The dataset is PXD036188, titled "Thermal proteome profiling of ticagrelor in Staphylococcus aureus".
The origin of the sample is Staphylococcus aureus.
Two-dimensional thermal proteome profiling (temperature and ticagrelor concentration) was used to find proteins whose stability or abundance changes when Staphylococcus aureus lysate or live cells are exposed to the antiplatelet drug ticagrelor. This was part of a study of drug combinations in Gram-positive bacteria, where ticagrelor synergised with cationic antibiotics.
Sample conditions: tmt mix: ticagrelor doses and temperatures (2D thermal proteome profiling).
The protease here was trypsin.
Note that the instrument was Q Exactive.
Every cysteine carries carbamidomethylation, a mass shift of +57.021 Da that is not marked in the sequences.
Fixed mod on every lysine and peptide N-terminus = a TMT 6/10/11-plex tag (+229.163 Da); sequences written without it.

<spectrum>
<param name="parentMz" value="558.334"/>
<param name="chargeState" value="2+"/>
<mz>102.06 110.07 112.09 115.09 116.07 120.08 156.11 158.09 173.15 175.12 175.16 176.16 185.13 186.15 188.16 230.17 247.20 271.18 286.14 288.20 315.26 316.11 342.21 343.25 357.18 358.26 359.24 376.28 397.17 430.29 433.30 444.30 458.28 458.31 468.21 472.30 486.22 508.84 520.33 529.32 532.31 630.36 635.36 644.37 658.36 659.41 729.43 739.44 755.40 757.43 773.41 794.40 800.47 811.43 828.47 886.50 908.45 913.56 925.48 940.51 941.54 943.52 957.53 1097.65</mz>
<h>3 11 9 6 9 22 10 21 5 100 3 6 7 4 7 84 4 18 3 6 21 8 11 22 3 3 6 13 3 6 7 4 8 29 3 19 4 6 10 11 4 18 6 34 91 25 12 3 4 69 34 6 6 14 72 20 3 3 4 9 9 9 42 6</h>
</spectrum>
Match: IEGEVALR - 0.99
Formula: C46[13C]4H87N12[15N]O15
Calculated monoisotopic mass: 1114.6549 Da
Intensity explained: 71%
Bond coverage: 7 of 7
Observed mass: 1114.653 Da
Order not shown by the fragments: none
What each peak is: [(102.06, "immonium E"), (112.09, "immonium R-NH3"), (158.09, "y1-NH3"), (175.12, "y1"), (185.13, "internal AL"), (230.17, "whole tag"), (271.18, "y2-NH3"), (286.14, "internal GEV"), (288.20, "y2"), (315.26, "a1"), (316.11, "internal EGE"), (342.21, "y3-NH3"), (343.25, "b1"), (357.18, "internal GEVA"), (359.24, "y3"), (444.30, "a2"), (458.31, "y4"), (472.30, "b2"), (529.32, "b3"), (630.36, "a4"), (644.37, "y6"), (658.36, "b4"), (729.43, "a5"), (755.40, "y7-H2O"), (757.43, "b5"), (773.41, "y7"), (800.47, "a6"), (828.47, "b6"), (913.56, "a7"), (941.54, "b7")]